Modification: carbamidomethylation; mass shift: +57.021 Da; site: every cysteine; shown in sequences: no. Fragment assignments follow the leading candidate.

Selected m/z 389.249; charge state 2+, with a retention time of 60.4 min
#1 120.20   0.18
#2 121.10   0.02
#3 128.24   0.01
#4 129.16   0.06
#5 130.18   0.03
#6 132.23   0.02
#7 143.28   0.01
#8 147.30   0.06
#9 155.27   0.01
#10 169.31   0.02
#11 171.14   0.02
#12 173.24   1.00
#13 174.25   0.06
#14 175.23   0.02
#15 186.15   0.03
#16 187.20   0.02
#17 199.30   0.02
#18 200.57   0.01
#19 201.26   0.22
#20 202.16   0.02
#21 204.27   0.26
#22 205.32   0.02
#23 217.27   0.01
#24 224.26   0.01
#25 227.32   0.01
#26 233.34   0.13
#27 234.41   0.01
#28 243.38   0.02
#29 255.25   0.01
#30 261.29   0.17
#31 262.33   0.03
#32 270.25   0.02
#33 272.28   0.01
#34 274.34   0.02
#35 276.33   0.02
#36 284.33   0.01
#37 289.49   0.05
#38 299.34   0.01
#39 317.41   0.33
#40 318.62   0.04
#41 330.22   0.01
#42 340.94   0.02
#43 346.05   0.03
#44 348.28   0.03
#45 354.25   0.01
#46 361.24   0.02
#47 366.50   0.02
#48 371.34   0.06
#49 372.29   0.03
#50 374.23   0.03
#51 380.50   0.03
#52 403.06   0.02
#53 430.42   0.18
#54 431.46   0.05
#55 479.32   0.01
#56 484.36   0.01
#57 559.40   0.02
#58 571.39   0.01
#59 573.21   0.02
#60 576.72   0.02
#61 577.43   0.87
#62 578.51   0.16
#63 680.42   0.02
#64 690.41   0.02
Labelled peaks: a2+ at 173.24, y5+ at 577.43, y3+ at 317.41, y2+ at 204.27, b2+ at 201.26, y4+ at 430.42, F immonium at 120.20, y5+ M+1 at 578.51, y1-H2O+ at 129.16, y1+ at 147.30, y5++ at 289.49, y4+ M+1 at 431.46, b3+ at 348.28, y2-H2O+ at 186.15, precursor-H2O++ at 380.50
Possible peptides:
1. SLFLLGK - 99%
Elemental formula: C38H64N8O9
Monoisotopic mass: 776.4796 Da
Protein: BBSome complex member BBS4 (Bbs4, Q8C1Z7)
Position in protein: 110-116
Species: Mus musculus
Order taken from the database: S1-L2

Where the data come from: Sampled organism(s): Mus musculus. Recorded for this sample: material: retina; genotype: RhoP23H/WT heterozygous; health: retinitis pigmentosa model (autosomal dominant). Digestion was done with trypsin. The instrument in this experiment was Orbitrap Fusion Lumos; ions were fragmented by HCD. Expect fragment mass errors of up to 0.5 m/z.